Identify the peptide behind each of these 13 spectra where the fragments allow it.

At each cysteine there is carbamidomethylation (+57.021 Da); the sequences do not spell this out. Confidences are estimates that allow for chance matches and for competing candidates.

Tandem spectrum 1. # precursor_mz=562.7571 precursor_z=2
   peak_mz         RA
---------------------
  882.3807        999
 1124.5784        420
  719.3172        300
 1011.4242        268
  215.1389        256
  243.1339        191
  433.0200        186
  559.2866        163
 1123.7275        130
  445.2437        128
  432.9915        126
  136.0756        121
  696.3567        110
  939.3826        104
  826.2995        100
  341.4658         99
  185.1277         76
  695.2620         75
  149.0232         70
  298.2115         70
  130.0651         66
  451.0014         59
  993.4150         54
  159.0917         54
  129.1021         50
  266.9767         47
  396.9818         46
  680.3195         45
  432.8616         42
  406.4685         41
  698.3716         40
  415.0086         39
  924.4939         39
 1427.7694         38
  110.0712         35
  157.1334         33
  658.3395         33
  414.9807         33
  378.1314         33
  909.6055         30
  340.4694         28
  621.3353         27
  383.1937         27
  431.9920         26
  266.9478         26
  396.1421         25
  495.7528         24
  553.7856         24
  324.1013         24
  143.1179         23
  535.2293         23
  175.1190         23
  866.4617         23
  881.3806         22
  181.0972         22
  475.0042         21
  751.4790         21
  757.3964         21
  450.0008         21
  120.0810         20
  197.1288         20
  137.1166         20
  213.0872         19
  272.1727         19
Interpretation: LEYCNPYR(+10.01)
Assignment confidence: near certain, 99%
Other contenders: none in contention
Monoisotopic mass: 1123.4996 Da
Backbone bonds with an ion: 6 of 7
From protein: Ferrochelatase, mitochondrial (FECH, P22830)
Protein positions: 291-298
Observed mass: 1123.500 Da
Residues whose order the peaks leave open: P6-Y7
Peak identities:
mz,ion
136.0756,immonium Y
185.1277,y1
215.1389,a2
243.1339,b2
324.1013,int YC
445.2437,y3
559.2866,y4
719.3172,y5
882.3807,y6
993.4150,y7-H2O
1011.4242,y7

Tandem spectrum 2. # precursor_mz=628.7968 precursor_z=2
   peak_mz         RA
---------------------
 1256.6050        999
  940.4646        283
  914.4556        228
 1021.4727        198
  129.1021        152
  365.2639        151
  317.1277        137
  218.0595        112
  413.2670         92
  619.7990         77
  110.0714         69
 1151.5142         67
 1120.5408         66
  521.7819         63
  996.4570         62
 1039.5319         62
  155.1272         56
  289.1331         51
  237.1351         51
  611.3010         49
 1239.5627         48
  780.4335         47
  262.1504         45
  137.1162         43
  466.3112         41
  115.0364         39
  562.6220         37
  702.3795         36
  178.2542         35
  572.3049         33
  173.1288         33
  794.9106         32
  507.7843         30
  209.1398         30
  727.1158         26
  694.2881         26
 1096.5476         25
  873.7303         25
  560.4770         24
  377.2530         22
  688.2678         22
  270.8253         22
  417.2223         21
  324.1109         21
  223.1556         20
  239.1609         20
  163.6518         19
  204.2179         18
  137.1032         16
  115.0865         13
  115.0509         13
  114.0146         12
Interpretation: CGVCNEATPIK(+8.01)
Assignment confidence: near certain, 99%
Other contenders: none in contention
Monoisotopic mass: 1255.5780 Da
Backbone bonds with an ion: 7 of 10
From protein: Type 1 phosphatidylinositol 4,5-bisphosphate 4-phosphatase (PIP4P1, Q86T03)
Protein positions: 104-114
Observed mass: 1255.579 Da
Residues whose order the peaks leave open: N5-A7, P9-I10
Peak identities:
mz,ion
137.1162,y1-H2O
155.1272,y1
218.0595,b2
289.1331,a3
317.1277,b3
365.2639,y3
466.3112,y4
780.4335,y7
940.4646,y8
1039.5319,y9
1096.5476,y10

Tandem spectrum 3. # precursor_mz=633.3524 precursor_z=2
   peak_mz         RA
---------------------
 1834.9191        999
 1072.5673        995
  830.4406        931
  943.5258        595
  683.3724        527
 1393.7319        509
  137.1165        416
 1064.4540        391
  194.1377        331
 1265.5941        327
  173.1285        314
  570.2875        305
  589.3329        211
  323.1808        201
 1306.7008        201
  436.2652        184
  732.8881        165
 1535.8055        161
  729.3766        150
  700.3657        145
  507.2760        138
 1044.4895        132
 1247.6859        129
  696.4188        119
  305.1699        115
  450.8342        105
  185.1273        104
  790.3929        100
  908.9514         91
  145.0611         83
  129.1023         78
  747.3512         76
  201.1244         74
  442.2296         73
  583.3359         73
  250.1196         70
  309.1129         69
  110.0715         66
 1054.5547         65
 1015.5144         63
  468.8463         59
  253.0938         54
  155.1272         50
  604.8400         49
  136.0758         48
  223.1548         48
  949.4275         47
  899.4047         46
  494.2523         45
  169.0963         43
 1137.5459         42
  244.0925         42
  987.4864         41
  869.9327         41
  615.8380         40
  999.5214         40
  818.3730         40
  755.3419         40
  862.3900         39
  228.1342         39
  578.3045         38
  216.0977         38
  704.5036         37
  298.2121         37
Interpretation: GK(+8.01)ELFIQQER(+10.01)
Assignment confidence: near certain, 99%
Other contenders: none in contention
Monoisotopic mass: 1264.6895 Da
Backbone bonds with an ion: 8 of 9
From protein: Leucyl-cystinyl aminopeptidase (LNPEP, Q9UIQ6)
Protein positions: 625-634
Observed mass: 1264.690 Da
Residues whose order the peaks leave open: Q8-E9
Peak identities:
mz,ion
185.1273,y1
194.1377,b2
305.1699,b3-H2O
323.1808,b3
436.2652,b4
442.2296,y3
570.2875,y4
583.3359,b5
604.8400,y9^2
683.3724,y5
696.4188,b6
830.4406,y6
943.5258,y7
1054.5547,y8-H2O
1072.5673,y8

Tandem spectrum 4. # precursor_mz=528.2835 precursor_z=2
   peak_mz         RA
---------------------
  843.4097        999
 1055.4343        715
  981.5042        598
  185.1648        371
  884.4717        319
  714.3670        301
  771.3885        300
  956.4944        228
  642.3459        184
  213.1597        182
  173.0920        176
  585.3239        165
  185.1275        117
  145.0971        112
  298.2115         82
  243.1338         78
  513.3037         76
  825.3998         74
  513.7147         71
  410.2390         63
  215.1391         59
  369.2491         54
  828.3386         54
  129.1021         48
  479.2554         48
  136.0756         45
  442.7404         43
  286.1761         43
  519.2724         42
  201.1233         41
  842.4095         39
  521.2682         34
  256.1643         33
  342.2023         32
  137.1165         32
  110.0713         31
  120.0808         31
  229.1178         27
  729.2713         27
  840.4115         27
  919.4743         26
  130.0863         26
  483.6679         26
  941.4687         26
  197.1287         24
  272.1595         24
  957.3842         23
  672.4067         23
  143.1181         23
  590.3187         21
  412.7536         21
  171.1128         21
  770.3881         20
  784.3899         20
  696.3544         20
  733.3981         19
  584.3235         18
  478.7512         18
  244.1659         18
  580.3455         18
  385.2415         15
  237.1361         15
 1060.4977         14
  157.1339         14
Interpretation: VLEESELAR(+10.01)
Assignment confidence: near certain, 99%
Other contenders: none in contention
Monoisotopic mass: 1054.5534 Da
Backbone bonds with an ion: 7 of 8
From protein: Neurabin-2 (PPP1R9B, Q96SB3)
Protein positions: 782-790
Observed mass: 1054.552 Da
Residues whose order the peaks leave open: S5-E6
Peak identities:
mz,ion
185.1275,y1
185.1648,a2
213.1597,b2
215.1391,int LE-CO
243.1338,int LE
256.1643,y2
342.2023,b3
369.2491,y3
478.7512,y8^2
585.3239,y5
696.3544,y6-H2O
714.3670,y6
825.3998,y7-H2O
843.4097,y7
956.4944,y8

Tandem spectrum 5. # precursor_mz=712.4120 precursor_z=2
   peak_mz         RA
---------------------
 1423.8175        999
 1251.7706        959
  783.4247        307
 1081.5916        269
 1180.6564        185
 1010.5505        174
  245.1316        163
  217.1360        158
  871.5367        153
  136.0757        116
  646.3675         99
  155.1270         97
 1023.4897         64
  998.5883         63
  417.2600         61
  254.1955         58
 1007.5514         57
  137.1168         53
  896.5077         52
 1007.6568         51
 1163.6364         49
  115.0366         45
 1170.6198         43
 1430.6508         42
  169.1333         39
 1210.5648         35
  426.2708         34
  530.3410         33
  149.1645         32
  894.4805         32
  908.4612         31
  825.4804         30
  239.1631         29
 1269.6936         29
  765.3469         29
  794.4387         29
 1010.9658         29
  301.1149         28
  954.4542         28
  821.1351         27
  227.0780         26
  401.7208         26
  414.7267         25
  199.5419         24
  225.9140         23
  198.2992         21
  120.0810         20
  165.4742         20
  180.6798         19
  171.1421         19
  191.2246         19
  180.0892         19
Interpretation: GDPFK(+8.01)DIILYVK(+8.01)
Assignment confidence: near certain, 99%
Other contenders: none in contention
Monoisotopic mass: 1422.8094 Da
Backbone bonds with an ion: 7 of 11
From protein: eIF5-mimic protein 2 (BZW1, Q7L1Q6)
Protein positions: 268-279
Observed mass: 1422.809 Da
Residues whose order the peaks leave open: G1-D2, P3-F4, D6-I8
Peak identities:
mz,ion
120.0810,immonium F
136.0757,immonium Y
137.1168,y1-H2O
155.1270,y1
254.1955,y2
417.2600,y3
530.3410,y4
871.5367,y7
894.4805,b8
1007.5514,b9
1007.6568,y8
1170.6198,b10
1251.7706,y10
1269.6936,b11
1423.8175,precursor

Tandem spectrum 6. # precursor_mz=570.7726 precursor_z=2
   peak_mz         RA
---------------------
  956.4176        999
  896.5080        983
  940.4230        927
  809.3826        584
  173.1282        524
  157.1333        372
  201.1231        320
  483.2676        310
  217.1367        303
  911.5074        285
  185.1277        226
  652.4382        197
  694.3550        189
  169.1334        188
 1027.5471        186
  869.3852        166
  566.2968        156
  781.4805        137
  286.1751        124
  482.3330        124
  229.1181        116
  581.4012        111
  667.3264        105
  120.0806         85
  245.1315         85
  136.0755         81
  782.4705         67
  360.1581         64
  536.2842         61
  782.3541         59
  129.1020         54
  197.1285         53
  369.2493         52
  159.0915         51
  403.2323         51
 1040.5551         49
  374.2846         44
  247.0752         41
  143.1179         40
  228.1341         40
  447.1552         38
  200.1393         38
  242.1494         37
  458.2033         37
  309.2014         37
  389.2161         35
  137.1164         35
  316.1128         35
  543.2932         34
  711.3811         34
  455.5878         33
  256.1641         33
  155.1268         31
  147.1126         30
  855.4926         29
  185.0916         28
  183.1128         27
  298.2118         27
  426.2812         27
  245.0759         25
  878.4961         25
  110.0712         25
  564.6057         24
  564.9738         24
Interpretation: AISSDMFFGR(+10.01)
Assignment confidence: near certain, 99%
Other contenders: none in contention
Monoisotopic mass: 1139.5309 Da
Backbone bonds with an ion: 8 of 9
From protein: ADP-ribosylation factor GTPase-activating protein 2 (ARFGAP2, Q8N6H7)
Protein positions: 430-439
Observed mass: 1139.531 Da
Residues whose order the peaks leave open: A1-I2
Peak identities:
mz,ion
120.0806,immonium F
157.1333,a2
185.1277,b2
242.1494,y2
389.2161,y3
536.2842,y4
667.3264,y5
782.3541,y6
869.3852,y7
956.4176,b9

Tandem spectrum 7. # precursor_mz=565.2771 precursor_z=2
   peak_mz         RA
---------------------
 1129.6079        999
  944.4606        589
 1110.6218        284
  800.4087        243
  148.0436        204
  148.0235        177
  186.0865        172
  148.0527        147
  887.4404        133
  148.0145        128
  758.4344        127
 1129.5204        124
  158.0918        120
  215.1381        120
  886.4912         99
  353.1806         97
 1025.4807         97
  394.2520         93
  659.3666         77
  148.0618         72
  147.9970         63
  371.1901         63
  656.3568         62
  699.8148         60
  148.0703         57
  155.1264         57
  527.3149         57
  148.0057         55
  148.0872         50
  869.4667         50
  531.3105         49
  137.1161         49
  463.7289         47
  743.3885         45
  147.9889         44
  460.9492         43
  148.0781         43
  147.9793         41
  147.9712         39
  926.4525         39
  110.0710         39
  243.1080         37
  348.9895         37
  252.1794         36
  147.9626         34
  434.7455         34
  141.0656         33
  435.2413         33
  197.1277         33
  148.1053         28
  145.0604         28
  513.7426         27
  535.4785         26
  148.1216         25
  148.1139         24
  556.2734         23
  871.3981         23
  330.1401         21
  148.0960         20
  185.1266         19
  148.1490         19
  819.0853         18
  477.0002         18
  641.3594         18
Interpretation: NAGSGSETQLR(+10.01)
Assignment confidence: near certain, 99%
Other contenders: none in contention
Monoisotopic mass: 1128.5399 Da
Backbone bonds with an ion: 7 of 10
From protein: Nucleolar MIF4G domain-containing protein 1 (NOM1, Q5C9Z4)
Protein positions: 584-594
Observed mass: 1128.540 Da
Residues whose order the peaks leave open: N1-A2, T8-L10
Peak identities:
mz,ion
158.0918,a2
185.1266,y1
186.0865,b2
243.1080,b3
330.1401,b4
463.7289,y9-H2O^2
527.3149,y4
556.2734,precursor-H2O^2
656.3568,y5
743.3885,y6
800.4087,y7
887.4404,y8
926.4525,y9-H2O
944.4606,y9

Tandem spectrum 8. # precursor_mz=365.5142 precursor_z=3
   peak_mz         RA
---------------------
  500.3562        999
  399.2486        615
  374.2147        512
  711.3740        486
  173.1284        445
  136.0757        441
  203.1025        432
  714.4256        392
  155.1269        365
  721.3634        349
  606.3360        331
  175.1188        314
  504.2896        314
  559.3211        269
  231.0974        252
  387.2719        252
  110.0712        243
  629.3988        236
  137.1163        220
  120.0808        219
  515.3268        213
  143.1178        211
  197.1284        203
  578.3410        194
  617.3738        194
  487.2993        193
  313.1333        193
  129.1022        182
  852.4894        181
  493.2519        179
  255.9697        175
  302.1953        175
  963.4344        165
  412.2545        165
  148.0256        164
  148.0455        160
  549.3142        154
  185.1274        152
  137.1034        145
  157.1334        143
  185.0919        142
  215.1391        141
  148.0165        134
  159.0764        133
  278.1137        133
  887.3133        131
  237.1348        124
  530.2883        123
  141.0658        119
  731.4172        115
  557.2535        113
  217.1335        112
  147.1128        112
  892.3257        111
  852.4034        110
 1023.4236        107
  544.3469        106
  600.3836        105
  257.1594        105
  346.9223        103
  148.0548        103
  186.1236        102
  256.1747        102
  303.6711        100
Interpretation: LEMDGHLNR(+10.01)
Assignment confidence: very likely, 90%
Other contenders: none in contention
Monoisotopic mass: 1093.5214 Da
Backbone bonds with an ion: 6 of 8
From protein: 45 kDa calcium-binding protein (SDF4, Q9BRK5)
Protein positions: 67-75
Observed mass: 1093.521 Da
Residues whose order the peaks leave open: L1-E2, L7-N8
Peak identities:
mz,ion
110.0712,immonium H
185.1274,y1
215.1391,a2
303.6711,y5^2
412.2545,y3
549.3142,y4
606.3360,y5
721.3634,y6
852.4034,y7
963.4344,y8-H2O

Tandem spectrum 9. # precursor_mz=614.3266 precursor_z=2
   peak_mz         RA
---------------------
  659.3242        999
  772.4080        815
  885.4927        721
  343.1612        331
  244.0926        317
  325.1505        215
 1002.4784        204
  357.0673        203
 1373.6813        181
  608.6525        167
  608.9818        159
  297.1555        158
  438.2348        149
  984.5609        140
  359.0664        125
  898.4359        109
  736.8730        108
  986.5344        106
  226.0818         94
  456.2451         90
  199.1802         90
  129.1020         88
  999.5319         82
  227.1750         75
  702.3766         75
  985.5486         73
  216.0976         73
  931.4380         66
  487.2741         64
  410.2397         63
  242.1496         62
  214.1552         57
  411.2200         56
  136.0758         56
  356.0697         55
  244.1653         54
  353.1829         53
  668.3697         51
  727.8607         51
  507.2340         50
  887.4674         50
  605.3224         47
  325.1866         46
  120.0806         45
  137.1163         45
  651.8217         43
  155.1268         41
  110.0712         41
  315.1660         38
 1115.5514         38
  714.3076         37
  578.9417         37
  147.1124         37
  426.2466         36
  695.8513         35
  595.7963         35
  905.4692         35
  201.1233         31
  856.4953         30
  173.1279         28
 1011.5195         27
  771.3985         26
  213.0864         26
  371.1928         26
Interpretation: ENVLIGDGAGFK(+8.01)
Assignment confidence: near certain, 99%
Other contenders: none in contention
Monoisotopic mass: 1226.6387 Da
Backbone bonds with an ion: 6 of 11
From protein: Medium-chain specific acyl-CoA dehydrogenase, mitochondrial (ACADM, P11310)
Protein positions: 260-271
Observed mass: 1226.639 Da
Residues whose order the peaks leave open: E1-N2, G6-D7, G8-F11
Peak identities:
mz,ion
120.0806,immonium F
137.1163,y1-H2O
155.1268,y1
199.1802,int LI-CO
216.0976,a2
226.0818,b2-H2O
227.1750,int LI
244.0926,b2
315.1660,a3
325.1505,b3-H2O
343.1612,b3
438.2348,b4-H2O
456.2451,b4
487.2741,y5
605.3224,precursor-H2O^2
659.3242,y7
772.4080,y8
885.4927,y9
984.5609,y10

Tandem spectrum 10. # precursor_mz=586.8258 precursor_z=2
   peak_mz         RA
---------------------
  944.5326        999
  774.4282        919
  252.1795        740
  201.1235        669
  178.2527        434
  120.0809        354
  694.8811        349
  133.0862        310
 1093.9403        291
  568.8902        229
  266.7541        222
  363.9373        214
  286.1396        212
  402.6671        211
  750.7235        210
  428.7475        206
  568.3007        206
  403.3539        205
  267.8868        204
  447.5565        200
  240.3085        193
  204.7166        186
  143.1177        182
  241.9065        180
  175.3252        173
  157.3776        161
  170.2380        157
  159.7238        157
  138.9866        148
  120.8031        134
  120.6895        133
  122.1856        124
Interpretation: EVGLDLFFPK(+8.01)
Assignment confidence: toss-up, 55%
Other contenders: none in contention
Observed mass: 1171.637 Da
Peak identities:
mz,ion
120.0809,immonium F
201.1235,a2
252.1795,y2
286.1396,b3
774.4282,y6
944.5326,y8

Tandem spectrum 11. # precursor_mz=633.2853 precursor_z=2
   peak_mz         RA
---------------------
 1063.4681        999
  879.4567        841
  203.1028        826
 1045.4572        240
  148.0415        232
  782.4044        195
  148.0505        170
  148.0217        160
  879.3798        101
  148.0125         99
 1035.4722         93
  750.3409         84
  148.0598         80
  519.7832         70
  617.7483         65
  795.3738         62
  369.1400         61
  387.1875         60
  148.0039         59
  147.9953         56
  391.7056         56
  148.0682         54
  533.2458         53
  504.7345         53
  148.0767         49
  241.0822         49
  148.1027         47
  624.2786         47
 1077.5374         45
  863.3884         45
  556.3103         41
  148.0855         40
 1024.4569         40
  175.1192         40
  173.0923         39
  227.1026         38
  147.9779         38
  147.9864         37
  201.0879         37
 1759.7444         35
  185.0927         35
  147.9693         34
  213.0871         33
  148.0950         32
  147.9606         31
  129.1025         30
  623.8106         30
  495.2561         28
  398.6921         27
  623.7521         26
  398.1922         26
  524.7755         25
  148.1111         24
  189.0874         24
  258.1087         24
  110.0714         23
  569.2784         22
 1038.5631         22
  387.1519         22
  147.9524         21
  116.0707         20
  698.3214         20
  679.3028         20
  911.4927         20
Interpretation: AEGPGR(+10.01)GDEPSPS
Assignment confidence: likely, 70%
Other contenders: none in contention
Observed mass: 1264.556 Da
Peak identities:
mz,ion
173.0923,a2
185.0927,y2-H2O
201.0879,b2
203.1028,y2
227.1026,int EP
258.1087,b3
387.1875,y4
504.7345,y10^2
533.2458,y11^2
624.2786,precursor-H2O^2
750.3409,b8
879.3798,b9
1035.4722,a11
1045.4572,b11-H2O
1063.4681,b11

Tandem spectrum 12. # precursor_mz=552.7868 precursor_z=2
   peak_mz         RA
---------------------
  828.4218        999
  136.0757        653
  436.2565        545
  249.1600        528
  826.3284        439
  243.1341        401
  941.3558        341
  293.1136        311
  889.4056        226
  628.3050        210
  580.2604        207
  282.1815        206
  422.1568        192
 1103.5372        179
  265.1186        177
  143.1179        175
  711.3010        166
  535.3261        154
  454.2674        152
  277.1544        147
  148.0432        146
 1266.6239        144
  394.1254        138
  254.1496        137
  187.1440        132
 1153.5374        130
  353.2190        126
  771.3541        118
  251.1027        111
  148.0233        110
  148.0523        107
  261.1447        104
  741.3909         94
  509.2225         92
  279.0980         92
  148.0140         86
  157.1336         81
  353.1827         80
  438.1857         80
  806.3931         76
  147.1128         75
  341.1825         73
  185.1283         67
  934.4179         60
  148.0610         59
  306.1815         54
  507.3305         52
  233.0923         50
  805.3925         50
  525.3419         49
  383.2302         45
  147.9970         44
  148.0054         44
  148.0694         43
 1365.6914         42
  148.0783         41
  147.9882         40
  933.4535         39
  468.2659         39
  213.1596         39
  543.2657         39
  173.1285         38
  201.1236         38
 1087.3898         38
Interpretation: unassigned
Observed mass: 1103.559 Da

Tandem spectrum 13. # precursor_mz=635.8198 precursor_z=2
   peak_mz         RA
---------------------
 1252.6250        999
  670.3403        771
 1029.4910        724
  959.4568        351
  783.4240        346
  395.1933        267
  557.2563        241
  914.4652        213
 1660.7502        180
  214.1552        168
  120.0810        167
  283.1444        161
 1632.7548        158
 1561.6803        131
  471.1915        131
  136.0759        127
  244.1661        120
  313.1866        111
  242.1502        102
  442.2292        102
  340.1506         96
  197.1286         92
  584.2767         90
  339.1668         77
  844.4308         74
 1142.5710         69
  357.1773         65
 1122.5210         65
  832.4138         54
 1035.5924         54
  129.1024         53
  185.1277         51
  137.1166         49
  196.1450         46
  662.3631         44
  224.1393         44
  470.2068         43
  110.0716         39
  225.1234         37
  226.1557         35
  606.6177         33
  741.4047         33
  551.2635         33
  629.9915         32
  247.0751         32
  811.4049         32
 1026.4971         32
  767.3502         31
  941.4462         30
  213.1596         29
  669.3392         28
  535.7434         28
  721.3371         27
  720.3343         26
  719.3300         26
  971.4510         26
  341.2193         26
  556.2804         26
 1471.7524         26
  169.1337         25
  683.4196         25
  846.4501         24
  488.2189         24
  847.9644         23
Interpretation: QLDMILDEQR(+10.01)
Assignment confidence: near certain, 99%
Other contenders: none in contention
Monoisotopic mass: 1269.6263 Da
Backbone bonds with an ion: 9 of 9
From protein: Protein ERGIC-53 (LMAN1, P49257)
Protein positions: 351-360
Observed mass: 1269.625 Da
Residues whose order the peaks leave open: none
Peak identities:
mz,ion
185.1277,y1
214.1552,a2
224.1393,b2-H2O
225.1234,b2-NH3
242.1502,b2
247.0751,int DM
313.1866,y2
339.1668,b3-H2O
340.1506,b3-NH3
357.1773,b3
442.2292,y3
470.2068,b4-H2O
471.1915,b4-NH3
488.2189,b4
557.2563,y4
584.2767,b5-NH3
670.3403,y5
783.4240,y6
811.4049,b7-H2O
914.4652,y7
1029.4910,y8
1142.5710,y9

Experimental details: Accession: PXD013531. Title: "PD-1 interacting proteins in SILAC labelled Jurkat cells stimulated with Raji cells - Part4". Organism(s): Homo sapiens. Cleaved with trypsin. Instrument of acquisition: Orbitrap Fusion Lumos. The software merged each recognised isotope cluster into one peak at charge 1.